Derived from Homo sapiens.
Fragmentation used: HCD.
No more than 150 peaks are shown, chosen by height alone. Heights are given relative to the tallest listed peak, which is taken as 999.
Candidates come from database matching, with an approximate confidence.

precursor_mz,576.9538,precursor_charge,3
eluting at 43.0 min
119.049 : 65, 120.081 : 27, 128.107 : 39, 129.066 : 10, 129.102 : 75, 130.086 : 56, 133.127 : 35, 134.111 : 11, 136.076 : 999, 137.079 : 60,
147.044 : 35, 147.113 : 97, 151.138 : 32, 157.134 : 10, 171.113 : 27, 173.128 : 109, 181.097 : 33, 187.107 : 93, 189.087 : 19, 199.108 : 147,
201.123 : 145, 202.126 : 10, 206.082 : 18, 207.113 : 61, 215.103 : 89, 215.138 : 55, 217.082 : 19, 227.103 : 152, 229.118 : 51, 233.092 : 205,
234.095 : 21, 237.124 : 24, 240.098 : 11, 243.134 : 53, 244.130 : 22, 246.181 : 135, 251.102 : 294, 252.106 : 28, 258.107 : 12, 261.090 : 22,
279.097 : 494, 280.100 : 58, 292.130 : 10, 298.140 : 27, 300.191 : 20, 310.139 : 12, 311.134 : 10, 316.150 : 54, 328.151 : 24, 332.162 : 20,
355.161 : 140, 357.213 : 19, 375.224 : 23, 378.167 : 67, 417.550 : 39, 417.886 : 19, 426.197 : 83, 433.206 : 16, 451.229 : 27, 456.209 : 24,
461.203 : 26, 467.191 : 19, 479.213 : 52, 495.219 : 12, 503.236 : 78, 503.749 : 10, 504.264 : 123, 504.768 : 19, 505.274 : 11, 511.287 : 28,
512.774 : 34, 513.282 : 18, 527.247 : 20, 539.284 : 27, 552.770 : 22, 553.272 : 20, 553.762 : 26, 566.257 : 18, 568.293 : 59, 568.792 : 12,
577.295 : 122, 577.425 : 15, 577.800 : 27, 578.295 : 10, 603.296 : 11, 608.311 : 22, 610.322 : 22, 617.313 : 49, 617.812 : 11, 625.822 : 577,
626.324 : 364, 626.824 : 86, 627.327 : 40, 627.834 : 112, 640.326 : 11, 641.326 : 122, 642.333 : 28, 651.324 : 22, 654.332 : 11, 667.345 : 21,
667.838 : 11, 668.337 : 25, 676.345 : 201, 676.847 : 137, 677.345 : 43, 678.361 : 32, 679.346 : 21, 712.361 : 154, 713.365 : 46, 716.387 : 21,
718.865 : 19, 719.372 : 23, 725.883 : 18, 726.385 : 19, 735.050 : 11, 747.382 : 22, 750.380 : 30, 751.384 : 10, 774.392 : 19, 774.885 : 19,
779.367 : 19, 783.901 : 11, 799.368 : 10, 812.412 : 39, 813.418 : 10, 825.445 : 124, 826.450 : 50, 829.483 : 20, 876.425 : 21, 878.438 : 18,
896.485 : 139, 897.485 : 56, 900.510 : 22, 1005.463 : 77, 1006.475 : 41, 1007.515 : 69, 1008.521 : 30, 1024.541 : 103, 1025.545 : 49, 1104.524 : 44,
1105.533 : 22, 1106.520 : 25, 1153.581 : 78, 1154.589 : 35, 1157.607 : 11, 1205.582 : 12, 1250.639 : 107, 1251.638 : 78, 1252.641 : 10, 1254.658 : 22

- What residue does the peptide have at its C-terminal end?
  Lysine (K)

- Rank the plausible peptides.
  YDVTPEQALAHEEVK
Confidence: 0.99

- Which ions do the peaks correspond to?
  147.113: y1, 246.181: y2, 375.224: y3, 504.264: y4, 641.326: y5, 712.361: y6, 825.445: y7, 896.485: y8, 1024.541: y9, 512.774: y9(2+), 1153.581: y10, 1250.639: y11, 625.822: y11(2+), 676.345: y12(2+), 725.883: y13(2+), 279.097: b2, 378.167: b3, 479.213: b4, 129.102: y1-H2O, 130.086: y1-NH3, 357.213: y3-H2O, 1007.515: y9-NH3, 568.293: y10-H2O(2+), 617.313: y11-NH3(2+), 667.345: y12-H2O(2+), 774.392: y14-H2O(2+), 261.090: b2-H2O, 461.203: b4-H2O, 251.102: a2, 171.113: TP-CO internal, 173.128: VT-CO internal, 181.097: TP-H2O internal, 187.107: DV-CO internal, 199.108: TP internal, 201.123: VT internal, 215.103: DV internal, 227.103: PE internal, 229.118: EV internal, 240.098: EQ-H2O internal, 258.107: EQ internal, 298.140: DVT-H2O internal, 310.139: TPE-H2O internal, 316.150: DVT internal, 328.151: TPE internal, 355.161: PEQ internal, 426.197: PEQA internal, 451.229: LAHE internal, 456.209: TPEQ internal, 467.191: AHEE internal, 495.219: HEEV internal, 539.284: PEQAL internal, 610.322: PEQALA internal, 136.076: imm(Y), 137.079: imm(Y) 13C, 202.126: VT internal 13C, 252.106: a2 13C, 280.100: b2 13C, 568.792: y10-H2O(2+) 13C, 617.812: y11-NH3(2+) 13C, 626.324: y11(2+) 13C, 626.824: y11(2+) 13C2, 627.327: y11(2+) 13C3, 642.333: y5 13C, 676.847: y12(2+) 13C, 677.345: y12(2+) 13C2, 713.365: y6 13C, 726.385: y13(2+) 13C, 826.450: y7 13C, 897.485: y8 13C, 1008.521: y9-NH3 13C, 1025.545: y9 13C, 1154.589: y10 13C, 1251.638: y11 13C, 1252.641: y11 13C2